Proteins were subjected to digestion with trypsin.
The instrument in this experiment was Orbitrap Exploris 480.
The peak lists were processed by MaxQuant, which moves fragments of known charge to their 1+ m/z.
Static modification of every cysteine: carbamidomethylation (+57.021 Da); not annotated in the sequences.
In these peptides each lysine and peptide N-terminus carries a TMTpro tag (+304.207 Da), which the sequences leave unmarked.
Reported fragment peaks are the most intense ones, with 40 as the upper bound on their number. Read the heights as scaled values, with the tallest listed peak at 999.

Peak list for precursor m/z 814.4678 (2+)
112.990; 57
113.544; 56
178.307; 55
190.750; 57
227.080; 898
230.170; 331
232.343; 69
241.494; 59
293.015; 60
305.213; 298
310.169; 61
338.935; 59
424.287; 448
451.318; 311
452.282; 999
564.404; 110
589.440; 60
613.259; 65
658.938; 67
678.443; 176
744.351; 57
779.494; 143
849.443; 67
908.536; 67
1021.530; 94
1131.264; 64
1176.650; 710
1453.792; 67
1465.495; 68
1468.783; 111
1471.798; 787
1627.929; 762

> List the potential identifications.
FPGNETNLK [firm]

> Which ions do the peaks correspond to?
m/z 451.318: y(1) +K
m/z 564.404: y(2) +L
m/z 678.443: y(3) +N
m/z 779.494: y(4) +T
m/z 908.536: y(5) +E
m/z 1176.650: y(8) +PGN
m/z 452.282: b(1) +F
m/z 849.443: b(5)
m/z 424.287: a(1)
m/z 1627.929: precursor
m/z 613.259: internal-PGNETN
m/z 305.213: whole tag